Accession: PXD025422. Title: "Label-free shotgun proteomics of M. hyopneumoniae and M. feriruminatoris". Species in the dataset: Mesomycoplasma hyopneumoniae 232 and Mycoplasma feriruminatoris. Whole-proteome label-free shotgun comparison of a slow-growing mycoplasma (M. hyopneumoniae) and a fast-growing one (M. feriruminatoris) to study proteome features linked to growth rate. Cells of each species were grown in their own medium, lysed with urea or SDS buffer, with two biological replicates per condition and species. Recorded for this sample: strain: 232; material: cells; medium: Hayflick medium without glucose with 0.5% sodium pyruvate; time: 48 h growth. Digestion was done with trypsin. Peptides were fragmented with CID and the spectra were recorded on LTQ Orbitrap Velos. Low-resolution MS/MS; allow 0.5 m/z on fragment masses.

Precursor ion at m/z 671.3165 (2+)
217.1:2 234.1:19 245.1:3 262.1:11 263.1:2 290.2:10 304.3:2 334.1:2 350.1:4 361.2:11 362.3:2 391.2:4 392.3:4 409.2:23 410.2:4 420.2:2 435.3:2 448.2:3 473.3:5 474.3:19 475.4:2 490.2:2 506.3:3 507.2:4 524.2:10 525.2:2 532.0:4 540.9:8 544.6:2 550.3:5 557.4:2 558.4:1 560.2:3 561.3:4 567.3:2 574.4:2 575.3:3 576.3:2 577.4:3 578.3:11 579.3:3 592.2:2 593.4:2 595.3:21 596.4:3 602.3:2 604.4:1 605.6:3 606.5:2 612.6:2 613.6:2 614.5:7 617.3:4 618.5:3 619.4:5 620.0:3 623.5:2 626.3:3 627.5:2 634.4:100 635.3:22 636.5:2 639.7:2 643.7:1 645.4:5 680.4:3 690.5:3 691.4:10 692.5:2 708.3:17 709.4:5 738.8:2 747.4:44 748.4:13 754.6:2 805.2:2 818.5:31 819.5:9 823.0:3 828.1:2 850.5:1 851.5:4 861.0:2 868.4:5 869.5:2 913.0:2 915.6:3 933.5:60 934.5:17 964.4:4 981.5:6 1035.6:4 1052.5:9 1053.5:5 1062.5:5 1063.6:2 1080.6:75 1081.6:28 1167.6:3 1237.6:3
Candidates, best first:
1) NFFDAIC(+57.02)LADR 99%
Modified residues: carbamidomethylation on C7; Formula: C59H88N16O18S; Monoisotopic mass: 1340.6183 Da; Error: +0.1 ppm; Share of listed intensity explained: 84%; Bonds covered: 10 of 10; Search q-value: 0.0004; Protein match: Acyl carrier protein phosphodiesterase (acpD, Q600K2); Residues: 96-106
Fragment ions:
ion	m/z
y2	290.2
y3	361.2
y4	474.3
y5	634.4
y6	747.4
y7	818.5
y8	933.5
y9	1080.6
y9^2+	540.9
y10^2+	614.5
b2	262.1
b3	409.2
b4	524.2
b5	595.3
b6	708.3
b7	868.4
b8	981.5
b9	1052.5
b10	1167.6
y5-17	617.3
y9-18	1062.5
b2-17	245.1
b3-18	391.2
b4-18	506.3
b4-17	507.2
b5-18	577.4
b5-17	578.3
b6-17	691.4
b8-17	964.4
b9-17	1035.6
a2	234.1
a5	567.3
a6	680.4
y3 M+1	362.3
b3 M+1	410.2
y4 M+1	475.4
b4 M+1	525.2
b5-17 M+1	579.3
b5 M+1	596.4
y5 M+1	635.3
b6-17 M+1	692.5
b6 M+1	709.4
y6 M+1	748.4
y7 M+1	819.5
b7 M+1	869.5
y8 M+1	934.5
b9 M+1	1053.5
y9-18 M+1	1063.6
y9 M+1	1081.6